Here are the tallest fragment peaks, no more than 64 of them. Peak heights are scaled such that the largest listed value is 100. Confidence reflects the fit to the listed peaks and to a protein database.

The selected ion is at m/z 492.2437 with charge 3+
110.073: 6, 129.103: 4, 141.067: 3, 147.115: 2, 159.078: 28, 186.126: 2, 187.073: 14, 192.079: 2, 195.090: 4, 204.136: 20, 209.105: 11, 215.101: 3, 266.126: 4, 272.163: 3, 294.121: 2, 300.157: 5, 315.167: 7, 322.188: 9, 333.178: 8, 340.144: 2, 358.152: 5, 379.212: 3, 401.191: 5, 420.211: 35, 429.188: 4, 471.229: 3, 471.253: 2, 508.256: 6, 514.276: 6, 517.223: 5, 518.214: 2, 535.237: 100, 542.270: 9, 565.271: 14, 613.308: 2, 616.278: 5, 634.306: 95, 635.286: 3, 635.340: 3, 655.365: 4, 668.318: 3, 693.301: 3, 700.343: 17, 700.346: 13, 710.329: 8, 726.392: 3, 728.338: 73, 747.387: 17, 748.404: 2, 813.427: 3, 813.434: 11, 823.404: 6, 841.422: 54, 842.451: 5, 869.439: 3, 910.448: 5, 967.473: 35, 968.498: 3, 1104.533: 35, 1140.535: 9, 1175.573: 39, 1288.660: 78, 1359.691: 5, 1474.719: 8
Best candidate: DAIAHGYIVDSEGK
Probability: 99%
PTMs: none | Matched intensity: 88% | Neutral mass: 1473.709 Da | Order taken from the database: none
Peaks accounted for: 535.237: y5 | 634.306: y6 | 1288.660: y12 | 728.338: b7 | 841.422: b8 | 1175.573: y11 | 420.211: y4 | 967.473: y9 | 1104.533: y10 | 159.078: a2 | 204.136: y2 | 747.387: y7 | 700.343: a7 | 565.271: b6 | 187.073: b2 | 209.105: internal AH | 322.188: internal IAH | 1474.719: p | 333.178: y3 | 710.329: b7-H2O | 315.167: y3-H2O | 508.256: b5 | 823.404: b8-H2O | 110.073: Imm-H | 1359.691: y13 | 300.157: b3 | 517.223: y5-H2O | 910.448: y8 | 358.152: internal HGY | 429.188: internal AHGY | 266.126: internal AHG | 129.103: y1-H2O | 195.090: internal HG | 813.427: a8 | 379.212: internal IAHG | 215.101: internal VD | 272.163: a3 | 518.214: y5-NH3 | 147.115: y1 | 186.126: y2-H2O

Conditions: The sample was taken from Penaeus vannamei. Sample conditions: material: hemolymph. Digested with trypsin. Instrument | TripleTOF 5600.